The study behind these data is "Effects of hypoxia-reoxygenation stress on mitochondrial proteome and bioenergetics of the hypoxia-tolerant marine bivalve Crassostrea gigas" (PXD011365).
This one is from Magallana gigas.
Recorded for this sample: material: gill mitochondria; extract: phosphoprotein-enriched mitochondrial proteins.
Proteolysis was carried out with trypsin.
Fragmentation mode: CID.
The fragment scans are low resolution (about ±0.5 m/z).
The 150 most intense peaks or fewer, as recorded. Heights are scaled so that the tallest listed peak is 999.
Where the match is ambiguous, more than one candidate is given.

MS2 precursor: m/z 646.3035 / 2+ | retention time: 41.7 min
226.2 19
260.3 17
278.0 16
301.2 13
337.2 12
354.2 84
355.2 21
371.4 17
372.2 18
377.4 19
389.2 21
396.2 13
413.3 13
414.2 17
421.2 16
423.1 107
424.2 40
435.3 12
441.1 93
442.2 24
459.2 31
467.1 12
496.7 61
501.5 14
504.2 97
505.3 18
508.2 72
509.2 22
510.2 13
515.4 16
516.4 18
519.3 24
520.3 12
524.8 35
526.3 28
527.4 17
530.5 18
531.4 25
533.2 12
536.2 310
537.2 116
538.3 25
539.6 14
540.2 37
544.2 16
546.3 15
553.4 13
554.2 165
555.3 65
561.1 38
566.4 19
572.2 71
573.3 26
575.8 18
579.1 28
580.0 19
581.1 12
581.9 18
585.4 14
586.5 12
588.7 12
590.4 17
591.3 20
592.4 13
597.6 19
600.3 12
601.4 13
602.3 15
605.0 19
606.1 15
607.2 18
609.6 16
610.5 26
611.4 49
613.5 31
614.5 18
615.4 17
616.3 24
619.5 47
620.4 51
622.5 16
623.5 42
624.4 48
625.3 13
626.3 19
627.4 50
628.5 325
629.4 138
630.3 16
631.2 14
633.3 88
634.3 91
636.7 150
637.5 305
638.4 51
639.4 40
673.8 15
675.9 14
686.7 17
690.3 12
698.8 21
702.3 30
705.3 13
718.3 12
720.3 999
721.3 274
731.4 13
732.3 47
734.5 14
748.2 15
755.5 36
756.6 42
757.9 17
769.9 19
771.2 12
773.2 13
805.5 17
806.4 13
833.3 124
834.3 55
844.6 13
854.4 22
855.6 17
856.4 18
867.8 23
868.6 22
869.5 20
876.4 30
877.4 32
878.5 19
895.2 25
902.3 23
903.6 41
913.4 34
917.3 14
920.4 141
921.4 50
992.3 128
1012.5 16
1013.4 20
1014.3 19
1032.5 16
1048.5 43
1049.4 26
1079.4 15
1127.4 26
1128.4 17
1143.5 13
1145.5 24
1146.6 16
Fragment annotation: y3 389.2, y4 504.2, y5 633.3, y6 720.3, y7 833.3, y8 920.4, y9 1048.5, b4 459.2, b5 572.2, y5-NH3 616.3, y6-H2O 702.3, b3-H2O 354.2, b4-H2O 441.1, b5-H2O 554.2, b10-H2O 1127.4, precursor-H2O++ 637.5, y4 M+1 505.3, b5 M+1 573.3, y6 M+1 721.3, y7 M+1 834.3, y8 M+1 921.4, y9 M+1 1049.4
Hits:
1) ENQSISEDEIK	confident, 99%
Modified residues: none
Chemical formula: C52H86N14O24
Precursor mass error: -1.2 ppm
Cleavages seen: 7 of 10
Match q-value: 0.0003
Observed mass: 1290.592 Da
Order not shown by the fragments: E1-N2, E9-K11